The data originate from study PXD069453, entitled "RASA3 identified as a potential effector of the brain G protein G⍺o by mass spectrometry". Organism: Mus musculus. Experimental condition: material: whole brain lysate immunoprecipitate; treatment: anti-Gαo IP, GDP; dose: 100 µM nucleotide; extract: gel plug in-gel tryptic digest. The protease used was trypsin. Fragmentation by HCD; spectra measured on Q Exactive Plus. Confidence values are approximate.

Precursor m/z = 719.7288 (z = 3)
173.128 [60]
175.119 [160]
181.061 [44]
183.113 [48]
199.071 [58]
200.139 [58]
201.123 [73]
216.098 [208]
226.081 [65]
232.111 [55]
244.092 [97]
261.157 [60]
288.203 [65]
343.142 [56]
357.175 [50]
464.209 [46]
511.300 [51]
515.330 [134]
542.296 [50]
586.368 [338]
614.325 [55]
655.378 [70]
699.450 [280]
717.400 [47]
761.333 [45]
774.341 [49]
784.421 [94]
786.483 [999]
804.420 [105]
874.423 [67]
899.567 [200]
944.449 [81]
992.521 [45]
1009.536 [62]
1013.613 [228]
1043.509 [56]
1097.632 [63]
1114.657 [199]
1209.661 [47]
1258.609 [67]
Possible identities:
1. GIKNELEC(cam)VTNISLANIIR, very high
Mods: carbamidomethylation on C8
Elemental formula: C92H161N27O30S
Precursor error: +1.0 ppm
Backbone bonds with an ion: 13 of 18
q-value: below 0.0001
Source protein: Actin-binding protein WASF1 (Wasf1, Q8R5H6)
Order not fixed by the main ion series: G1-E5, N16-I17
Annotated peaks: 173.13 [internal VT-CO], 175.12 [y1], 183.11 [internal VT-H2O], 201.12 [internal VT], 216.10 [internal TN], 226.08 [internal NE-H2O], 244.09 [internal NE], 288.20 [y2], 357.18 [internal NEL], 515.33 [y4], 542.30 [b5], 586.37 [y5], 655.38 [b6], 699.45 [y6], 784.42 [b7], 786.48 [y7], 899.57 [y8], 944.45 [b8], 1013.61 [y9], 1043.51 [b9], 1097.63 [y10-NH3], 1114.66 [y10], 1258.61 [b11]